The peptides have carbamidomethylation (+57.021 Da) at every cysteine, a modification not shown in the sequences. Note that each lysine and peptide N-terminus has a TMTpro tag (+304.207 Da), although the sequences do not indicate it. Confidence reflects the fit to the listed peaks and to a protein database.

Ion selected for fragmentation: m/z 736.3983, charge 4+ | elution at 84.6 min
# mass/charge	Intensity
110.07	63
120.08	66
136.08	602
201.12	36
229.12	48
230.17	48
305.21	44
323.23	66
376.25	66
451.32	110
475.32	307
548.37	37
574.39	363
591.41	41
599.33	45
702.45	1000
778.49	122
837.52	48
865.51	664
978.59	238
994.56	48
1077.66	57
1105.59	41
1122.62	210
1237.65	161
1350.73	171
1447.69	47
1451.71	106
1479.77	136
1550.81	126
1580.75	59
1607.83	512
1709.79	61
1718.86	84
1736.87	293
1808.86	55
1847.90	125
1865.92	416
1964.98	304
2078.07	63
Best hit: AVVQYLVEEGAEIDQTDKNGR (prob. 0.99)
PTMs: only the fixed ones | Theoretical neutral mass: 2941.5642 Da | Precursor mass error: -0.0 ppm | Matched intensity: 89% | Cleavages seen: 16 of 20 | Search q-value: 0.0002 | Source protein: Protein TANC1 (Tanc1, Q6F6B3) | Protein positions: 1182-1202 | Species: Rattus norvegicus | Neutral mass: 2941.564 Da | Residues the ladder does not order: T16-D17, K18-R21
Peak labels:
778.49 → y4
994.56 → y6
1122.62 → y7
1237.65 → y8
1350.73 → y9
1479.77 → y10
1550.81 → y11
1607.83 → y12
1736.87 → y13
1865.92 → y14
1964.98 → y15
2078.07 → y16
376.25 → b1
475.32 → b2
574.39 → b3
702.45 → b4
865.51 → b5
978.59 → b6
1077.66 → b7
1105.59 → y7-NH3
1718.86 → y13-H2O
1847.90 → y14-H2O
837.52 → a5
201.12 → internal VE-CO
229.12 → internal VE
136.08 → imm(Y)
305.21 → cleaved tag

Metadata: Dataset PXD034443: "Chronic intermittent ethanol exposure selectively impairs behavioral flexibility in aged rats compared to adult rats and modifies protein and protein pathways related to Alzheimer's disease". Organism of origin: Rattus norvegicus. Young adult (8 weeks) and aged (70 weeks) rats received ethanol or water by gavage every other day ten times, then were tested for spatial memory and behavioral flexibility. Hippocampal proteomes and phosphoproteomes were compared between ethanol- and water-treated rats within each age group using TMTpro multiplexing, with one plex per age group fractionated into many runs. The sample: material: hippocampus; time: young adult (8 weeks old at start); tmt mix: ethanol gavage and water gavage rats; fraction: 22. The peptides result from digestion with trypsin. MS instrument: Q Exactive HF.